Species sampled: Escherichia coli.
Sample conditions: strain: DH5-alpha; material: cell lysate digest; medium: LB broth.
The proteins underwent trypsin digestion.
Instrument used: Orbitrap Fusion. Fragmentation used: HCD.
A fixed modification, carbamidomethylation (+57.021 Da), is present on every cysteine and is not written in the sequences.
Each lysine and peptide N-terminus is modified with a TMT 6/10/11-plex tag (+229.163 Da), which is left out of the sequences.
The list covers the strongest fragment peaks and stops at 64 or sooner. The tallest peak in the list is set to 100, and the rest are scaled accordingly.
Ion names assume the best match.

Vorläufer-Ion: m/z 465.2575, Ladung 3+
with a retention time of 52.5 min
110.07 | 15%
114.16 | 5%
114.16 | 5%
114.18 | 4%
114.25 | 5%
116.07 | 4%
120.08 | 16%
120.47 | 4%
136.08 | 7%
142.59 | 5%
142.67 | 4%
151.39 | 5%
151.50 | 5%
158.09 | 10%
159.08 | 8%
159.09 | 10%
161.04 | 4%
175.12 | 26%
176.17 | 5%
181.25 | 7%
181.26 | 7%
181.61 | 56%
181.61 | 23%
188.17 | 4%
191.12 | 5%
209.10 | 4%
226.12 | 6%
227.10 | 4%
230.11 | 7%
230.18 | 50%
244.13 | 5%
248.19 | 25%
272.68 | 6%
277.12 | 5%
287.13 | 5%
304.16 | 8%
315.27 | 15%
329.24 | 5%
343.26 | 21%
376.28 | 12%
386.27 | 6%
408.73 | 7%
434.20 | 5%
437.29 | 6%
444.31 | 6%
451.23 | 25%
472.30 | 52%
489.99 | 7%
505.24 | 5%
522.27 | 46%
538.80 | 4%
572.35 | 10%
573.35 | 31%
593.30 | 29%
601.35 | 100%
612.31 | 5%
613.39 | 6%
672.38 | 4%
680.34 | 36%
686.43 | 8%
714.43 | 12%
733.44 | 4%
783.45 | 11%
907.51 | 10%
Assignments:
mz,ion
120.08,imm. F
158.09,y1-NH3
159.08,int. SA
175.12,y1
226.12,y3++
230.11,int. SAA
277.12,int. FE
287.13,y2-NH3
304.16,y2
434.20,y3-NH3
451.23,y3
505.24,y4-NH3
522.27,y4
593.30,y5
601.35,b3
680.34,y6
714.43,b4
783.45,b5-H2O
Suggested sequence: IEEISAAFER
Probability correct: 99%
Modifications: only the fixed ones | Intensity explained: 42% | Bond coverage: 7 of 9 | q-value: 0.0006 | Protein match: Fructose-bisphosphate aldolase class 1 (fbaB, P0A991) | Organism: Escherichia coli | Measured neutral mass: 1392.751 Da